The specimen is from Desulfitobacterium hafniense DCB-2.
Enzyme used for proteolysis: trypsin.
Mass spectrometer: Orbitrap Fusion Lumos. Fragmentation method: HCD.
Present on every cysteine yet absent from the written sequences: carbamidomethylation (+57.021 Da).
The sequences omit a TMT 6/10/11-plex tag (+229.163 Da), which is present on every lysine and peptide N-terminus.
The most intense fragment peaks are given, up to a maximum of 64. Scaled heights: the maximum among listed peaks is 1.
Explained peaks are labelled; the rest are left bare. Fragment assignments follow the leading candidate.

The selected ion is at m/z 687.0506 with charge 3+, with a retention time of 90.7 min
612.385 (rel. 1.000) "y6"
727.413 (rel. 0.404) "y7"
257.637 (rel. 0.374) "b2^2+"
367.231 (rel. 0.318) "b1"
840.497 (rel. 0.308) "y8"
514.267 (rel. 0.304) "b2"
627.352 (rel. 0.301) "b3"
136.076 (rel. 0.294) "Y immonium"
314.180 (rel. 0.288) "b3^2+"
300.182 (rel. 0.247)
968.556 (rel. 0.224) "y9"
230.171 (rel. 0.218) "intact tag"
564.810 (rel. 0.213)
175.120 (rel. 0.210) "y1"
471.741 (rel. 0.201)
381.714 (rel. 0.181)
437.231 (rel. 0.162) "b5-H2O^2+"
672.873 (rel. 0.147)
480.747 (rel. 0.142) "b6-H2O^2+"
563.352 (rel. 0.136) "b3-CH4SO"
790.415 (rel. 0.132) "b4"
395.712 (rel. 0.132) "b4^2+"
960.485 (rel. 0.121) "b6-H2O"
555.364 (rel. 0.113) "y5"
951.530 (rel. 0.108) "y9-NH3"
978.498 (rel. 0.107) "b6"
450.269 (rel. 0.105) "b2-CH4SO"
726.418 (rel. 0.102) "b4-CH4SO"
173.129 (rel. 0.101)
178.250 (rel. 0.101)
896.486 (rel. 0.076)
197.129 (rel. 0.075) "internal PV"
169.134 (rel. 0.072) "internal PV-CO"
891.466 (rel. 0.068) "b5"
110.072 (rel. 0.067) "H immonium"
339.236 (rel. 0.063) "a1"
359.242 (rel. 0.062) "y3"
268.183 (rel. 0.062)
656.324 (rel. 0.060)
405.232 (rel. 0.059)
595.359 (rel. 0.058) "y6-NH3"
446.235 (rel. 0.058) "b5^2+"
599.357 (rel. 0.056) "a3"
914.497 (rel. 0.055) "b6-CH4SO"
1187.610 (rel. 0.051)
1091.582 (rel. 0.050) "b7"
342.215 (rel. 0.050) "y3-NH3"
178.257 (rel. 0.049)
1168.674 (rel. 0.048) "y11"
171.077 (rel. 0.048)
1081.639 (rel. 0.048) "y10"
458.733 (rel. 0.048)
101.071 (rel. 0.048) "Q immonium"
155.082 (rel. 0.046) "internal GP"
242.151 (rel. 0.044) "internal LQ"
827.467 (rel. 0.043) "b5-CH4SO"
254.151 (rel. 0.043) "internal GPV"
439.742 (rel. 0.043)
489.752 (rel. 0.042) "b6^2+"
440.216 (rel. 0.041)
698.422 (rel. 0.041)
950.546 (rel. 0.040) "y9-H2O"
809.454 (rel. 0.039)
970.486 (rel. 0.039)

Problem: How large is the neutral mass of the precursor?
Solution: By the relation M = (m/z − 1.00728) × 3, M is 2058.130 Da.

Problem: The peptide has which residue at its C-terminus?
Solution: The residue is arginine (R).

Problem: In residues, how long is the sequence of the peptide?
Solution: Number of residues: 16.

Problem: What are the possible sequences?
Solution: HM(+15.99)LYTSLQLDGPVALR, probability 0.99

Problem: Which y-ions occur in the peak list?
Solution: y1, y3, y5, y6, y7, y8, y9, y10 and y11.

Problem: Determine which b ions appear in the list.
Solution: b1, b2, b3, b4, b5, b6 and b7.

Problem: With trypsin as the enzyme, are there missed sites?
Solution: No missed cleavages.